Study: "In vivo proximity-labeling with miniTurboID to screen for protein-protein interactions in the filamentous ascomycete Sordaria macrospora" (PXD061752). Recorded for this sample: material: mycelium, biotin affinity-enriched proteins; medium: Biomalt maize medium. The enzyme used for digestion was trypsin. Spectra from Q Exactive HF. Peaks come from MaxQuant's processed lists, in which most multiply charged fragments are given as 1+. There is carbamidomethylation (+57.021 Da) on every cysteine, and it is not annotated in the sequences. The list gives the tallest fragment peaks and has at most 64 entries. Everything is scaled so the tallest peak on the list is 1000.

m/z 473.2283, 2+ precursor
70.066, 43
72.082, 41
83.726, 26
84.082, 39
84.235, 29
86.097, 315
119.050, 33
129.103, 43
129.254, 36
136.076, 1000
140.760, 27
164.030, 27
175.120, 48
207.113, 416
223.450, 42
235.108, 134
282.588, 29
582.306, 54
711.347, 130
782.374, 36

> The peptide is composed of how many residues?
Peptide length = 7 residues.

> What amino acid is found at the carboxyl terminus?
The residue is arginine (R).

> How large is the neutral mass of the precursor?
Taking the proton mass 1.00728 off the m/z and then multiplying by 2 gives 944.442 Da.

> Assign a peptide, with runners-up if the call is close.
YAEYMLR - 0.98

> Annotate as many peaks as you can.
ion	m/z
imm. Y	136.076
a2	207.113
imm. L/I	86.097
b2	235.108
y5	711.347
y4	582.306
y1	175.120
y6	782.374

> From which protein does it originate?
Glyceraldehyde-3-phosphate dehydrogenase (GPD, Q8WZN0), residues 41 to 47.